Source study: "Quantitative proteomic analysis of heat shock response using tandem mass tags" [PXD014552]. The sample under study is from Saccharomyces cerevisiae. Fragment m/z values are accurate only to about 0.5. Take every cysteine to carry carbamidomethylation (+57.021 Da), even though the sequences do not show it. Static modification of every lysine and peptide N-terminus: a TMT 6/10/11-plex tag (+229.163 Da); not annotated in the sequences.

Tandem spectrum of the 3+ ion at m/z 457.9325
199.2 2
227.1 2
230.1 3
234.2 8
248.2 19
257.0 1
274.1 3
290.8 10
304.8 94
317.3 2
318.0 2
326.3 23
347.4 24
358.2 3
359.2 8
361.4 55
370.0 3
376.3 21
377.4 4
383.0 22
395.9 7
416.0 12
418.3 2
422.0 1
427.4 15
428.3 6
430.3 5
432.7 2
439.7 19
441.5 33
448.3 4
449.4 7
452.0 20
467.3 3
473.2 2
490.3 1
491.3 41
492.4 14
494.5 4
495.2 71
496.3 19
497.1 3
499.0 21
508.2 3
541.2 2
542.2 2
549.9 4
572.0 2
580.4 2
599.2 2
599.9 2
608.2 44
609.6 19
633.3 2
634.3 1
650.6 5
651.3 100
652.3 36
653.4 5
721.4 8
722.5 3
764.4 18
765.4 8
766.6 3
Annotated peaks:
376.3,y1
491.3,y2
651.3,y3
326.3,y3++
764.4,y4
383.0,y4++
439.7,y5++
495.2,b3
248.2,b3++
608.2,b4
304.8,b4++
721.4,b5
361.4,b5++
441.5,b6++
467.3,a3
499.0,b7++ or y6-H2O++
452.0,p-H2O+++
377.4,y1 13C
492.4,y2 13C
496.3,b3 13C
652.3,y3 13C
722.5,b5 13C
765.4,y4 13C
Proposed peptide: AGHLLCDK
Match probability: 0.99
Runners-up: -
Molecular formula: C54[13C]8H104N14[15N]2O16S
Calculated monoisotopic mass: 1370.7746 Da
Precursor error: +0.8 ppm
Intensity explained: 78%
Bonds covered: 5 of 7
Species: Saccharomyces cerevisiae
Stretches of unproven order: A1-H3